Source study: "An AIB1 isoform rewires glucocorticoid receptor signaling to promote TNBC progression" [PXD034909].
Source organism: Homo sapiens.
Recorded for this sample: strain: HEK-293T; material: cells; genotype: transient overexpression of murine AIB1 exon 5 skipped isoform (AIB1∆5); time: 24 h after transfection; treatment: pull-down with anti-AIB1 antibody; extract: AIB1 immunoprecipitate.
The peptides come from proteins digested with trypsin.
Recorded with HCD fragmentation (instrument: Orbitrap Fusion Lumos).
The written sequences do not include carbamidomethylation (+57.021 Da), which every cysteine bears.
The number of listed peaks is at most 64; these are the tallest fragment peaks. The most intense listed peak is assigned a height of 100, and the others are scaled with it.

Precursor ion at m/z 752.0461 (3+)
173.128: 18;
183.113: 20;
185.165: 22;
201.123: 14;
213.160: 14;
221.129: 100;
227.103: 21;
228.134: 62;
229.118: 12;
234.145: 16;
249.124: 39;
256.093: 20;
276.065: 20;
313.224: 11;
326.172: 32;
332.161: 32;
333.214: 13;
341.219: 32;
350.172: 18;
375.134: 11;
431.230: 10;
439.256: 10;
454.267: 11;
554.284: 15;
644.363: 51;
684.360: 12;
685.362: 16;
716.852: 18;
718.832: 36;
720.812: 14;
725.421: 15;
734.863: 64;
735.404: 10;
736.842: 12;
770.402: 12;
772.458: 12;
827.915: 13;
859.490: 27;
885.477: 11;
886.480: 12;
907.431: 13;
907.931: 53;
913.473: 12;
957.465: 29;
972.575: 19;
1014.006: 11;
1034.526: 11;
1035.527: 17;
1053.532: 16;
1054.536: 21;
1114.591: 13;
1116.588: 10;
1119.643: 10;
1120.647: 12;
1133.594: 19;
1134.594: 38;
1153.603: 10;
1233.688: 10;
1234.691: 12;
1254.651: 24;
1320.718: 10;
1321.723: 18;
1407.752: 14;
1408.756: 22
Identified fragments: y2 +SK at 234.145; y3 +V at 333.214; y6 +PVD at 644.363; y7 +K at 772.458; y8 +S at 859.490; y9 +L at 972.575; y10 +F at 1119.643; y11 +N at 1233.688; y12 +S at 1320.718; y13 +S at 1407.752; y16++ +CDM at 907.431; b3 +GAV at 228.134; b4 +L at 341.219; y19-NH3++ at 1054.536; a4 at 313.224; int. VCD at 375.134; y16++ isotope at 907.931; y10 isotope at 1120.647; y11 isotope at 1234.691; y12 isotope at 1321.723; y13 isotope at 1408.756
Candidates:
- GAVLVCDMSSNFLSKPVDVSK as its M+1 isotope - 70%
Measured neutral mass: 2253.116 Da (M+1 peak)